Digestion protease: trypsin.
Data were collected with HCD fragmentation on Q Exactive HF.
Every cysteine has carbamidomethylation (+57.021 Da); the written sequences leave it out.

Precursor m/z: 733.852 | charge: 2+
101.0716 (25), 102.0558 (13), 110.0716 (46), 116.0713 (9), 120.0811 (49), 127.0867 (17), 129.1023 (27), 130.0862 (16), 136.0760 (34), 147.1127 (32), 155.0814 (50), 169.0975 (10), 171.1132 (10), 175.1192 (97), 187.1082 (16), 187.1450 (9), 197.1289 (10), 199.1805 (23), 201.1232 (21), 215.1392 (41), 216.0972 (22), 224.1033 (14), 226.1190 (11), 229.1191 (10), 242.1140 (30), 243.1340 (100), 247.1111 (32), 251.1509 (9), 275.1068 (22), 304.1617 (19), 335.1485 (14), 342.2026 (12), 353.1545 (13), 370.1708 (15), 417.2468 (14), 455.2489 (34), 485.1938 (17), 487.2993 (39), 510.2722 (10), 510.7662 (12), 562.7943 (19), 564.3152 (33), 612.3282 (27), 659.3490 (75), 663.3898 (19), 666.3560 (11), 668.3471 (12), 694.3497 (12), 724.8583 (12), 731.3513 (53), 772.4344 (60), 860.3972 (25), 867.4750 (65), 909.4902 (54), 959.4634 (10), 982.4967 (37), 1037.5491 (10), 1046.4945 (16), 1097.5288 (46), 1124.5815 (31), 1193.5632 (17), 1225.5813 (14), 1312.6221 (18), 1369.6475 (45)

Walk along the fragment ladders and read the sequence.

From precursor m/z 733.852 and charge 2+, the neutral mass comes to 1465.689 Da.

The y series is read from the C-terminus and starts from water plus a proton (19.018):
y1 175.1192: +156.1014 = R
y2 304.1617: +129.0425 = E
y3 417.2468: +113.0851 = L/I
y4 564.3152: +147.0684 = F
y5 663.3898: +99.0746 = V
y7 867.4750: +204.0852 = a gap that may be F + G (this step gives no order)
y8 982.4967: +115.0217 = D
y9 1097.5288: +115.0321 = D
y10 1225.5813: +128.0525 = Q
y11 1312.6221: +87.0408 = S
y12 1369.6475: +57.0254 = G
How far from the last y ion to MH+? 97.05 = P

Reading the b ions from the N-terminus, with a proton (1.007) as the start:
b2 155.0814: +154.0741 = a gap that may be G + P (this step gives no order)
b3 242.1140: +87.0326 = S
b4 370.1708: +128.0568 = Q
b5 485.1938: +115.0230 = D

Together the steps give PGSQDD[204.0852]VFLER, with each open stretch written as its mass. I and L are not distinguished.

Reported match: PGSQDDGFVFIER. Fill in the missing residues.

204.0852: GF, 204.090 by calculation
The peptide's calculated mass is 1465.684 Da.

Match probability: 99%
Ions assigned:
101.07 → imm Q
102.06 → imm E
120.08 → imm F
127.09 → a(2)
155.08 → b(2)
175.12 → y(1)
224.10 → b(3)-18
242.11 → b(3)
304.16 → y(2)
370.17 → b(4)
417.25 → y(3)
485.19 → b(5)
564.32 → y(4)
663.39 → y(5)
867.48 → y(7)
982.50 → y(8)
1097.53 → y(9)
1225.58 → y(10)
1312.62 → y(11)
1369.65 → y(12)